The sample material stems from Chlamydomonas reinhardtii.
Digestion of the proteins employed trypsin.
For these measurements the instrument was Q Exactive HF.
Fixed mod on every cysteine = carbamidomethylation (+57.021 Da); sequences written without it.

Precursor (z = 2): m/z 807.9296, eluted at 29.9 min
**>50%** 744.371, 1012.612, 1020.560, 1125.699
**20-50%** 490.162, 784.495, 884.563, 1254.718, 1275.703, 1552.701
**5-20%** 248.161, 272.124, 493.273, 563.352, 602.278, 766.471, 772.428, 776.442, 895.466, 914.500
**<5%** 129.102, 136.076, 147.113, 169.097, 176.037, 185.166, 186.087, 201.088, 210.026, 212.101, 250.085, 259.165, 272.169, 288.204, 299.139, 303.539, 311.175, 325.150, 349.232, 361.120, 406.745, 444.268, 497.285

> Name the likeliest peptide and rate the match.
1. [+27.9949]-M[+15.9949]GQEIEVRPGIITK | 90%

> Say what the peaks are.
y1 (147.113), y2 (248.161), y7 (784.495), y9 (1012.612), y10 (1125.699), y10^2+ (563.352), b1 (176.037), b3 (361.120), b4 (490.162), y1-18 (129.102)

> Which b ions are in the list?
b1, b3 and b4.